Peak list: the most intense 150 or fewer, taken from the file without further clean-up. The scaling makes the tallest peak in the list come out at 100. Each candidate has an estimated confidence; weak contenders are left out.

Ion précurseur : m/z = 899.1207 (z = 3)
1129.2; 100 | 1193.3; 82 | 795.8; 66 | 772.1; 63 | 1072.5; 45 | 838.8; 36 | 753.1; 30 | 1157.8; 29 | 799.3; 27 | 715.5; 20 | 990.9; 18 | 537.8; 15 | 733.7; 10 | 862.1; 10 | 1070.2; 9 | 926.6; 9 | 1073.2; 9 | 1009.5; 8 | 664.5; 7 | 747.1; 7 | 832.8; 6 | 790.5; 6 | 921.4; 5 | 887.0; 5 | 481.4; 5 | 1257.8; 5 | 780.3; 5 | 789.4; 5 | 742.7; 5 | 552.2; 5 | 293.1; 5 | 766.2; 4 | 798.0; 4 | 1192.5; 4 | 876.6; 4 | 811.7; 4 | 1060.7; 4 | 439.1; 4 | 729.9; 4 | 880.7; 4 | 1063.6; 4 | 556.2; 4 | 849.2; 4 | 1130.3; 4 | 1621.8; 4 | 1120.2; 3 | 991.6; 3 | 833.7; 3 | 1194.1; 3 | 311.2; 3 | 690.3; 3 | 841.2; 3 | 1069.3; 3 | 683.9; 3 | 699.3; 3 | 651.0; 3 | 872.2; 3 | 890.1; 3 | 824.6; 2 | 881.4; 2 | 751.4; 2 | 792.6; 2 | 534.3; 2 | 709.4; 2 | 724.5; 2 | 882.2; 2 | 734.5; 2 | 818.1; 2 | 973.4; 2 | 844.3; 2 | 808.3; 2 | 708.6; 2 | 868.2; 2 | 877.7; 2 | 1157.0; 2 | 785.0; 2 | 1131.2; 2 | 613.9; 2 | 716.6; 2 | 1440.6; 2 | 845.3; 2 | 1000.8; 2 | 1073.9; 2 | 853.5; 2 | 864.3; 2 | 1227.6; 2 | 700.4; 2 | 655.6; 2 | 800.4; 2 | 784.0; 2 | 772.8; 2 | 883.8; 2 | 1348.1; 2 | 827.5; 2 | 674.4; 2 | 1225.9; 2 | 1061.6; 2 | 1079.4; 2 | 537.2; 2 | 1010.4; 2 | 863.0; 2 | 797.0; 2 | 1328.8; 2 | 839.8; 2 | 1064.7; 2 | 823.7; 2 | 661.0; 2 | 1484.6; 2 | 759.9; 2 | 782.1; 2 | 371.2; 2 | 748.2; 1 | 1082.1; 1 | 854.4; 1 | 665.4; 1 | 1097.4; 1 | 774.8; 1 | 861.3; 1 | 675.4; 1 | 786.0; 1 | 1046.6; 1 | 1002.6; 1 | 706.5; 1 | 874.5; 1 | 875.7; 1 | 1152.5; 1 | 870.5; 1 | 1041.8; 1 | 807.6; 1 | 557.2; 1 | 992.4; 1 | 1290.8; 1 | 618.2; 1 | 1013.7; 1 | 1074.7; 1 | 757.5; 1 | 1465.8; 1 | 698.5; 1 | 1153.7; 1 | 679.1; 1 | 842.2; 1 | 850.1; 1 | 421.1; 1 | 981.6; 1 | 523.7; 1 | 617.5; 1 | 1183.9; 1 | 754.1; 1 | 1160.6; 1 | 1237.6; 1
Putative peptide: [TMT6plex]-C[Carbamidomethyl]LTK[TMT6plex]LPEGTTYEEYLGAEY, probability 99%
Precursor error: -3.8 ppm | Intensity explained: 41% | Cleavages seen: 12 of 18 | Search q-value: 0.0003 | Termini: one end was not made by the enzyme | Order taken from the database: C1-K4, P6-E7, G8-T9, T10-Y11
Peak annotations:
293.1: y_2-H2O+
311.2: y_2+
439.1: y_4+
481.4: b_4++
534.3: y_5-H2O+
537.8: b_5++
552.2: y_5+
651.0: b_7++
715.5: y_6+
716.6: y_6+ M+1
729.9: b_9++
844.3: y_7+
862.1: b_11++
926.6: b_12++
973.4: y_8+
990.9: b_13++
1072.5: b_14++
1129.2: b_15++
1157.8: b_16++
1193.3: b_17++
1257.8: b_18++
1621.8: y_14+

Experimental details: Material from Rattus norvegicus was analysed. The sample: strain: Han Wistar (RjHan:WI); time: 12 weeks on diet; diet: CDAA and CSAA animals mixed in one TMT plex. Proteolytic enzyme: trypsin. These are CID spectra acquired on Orbitrap Fusion Lumos. Fragments were measured at unit resolution, so match them within 0.5 m/z.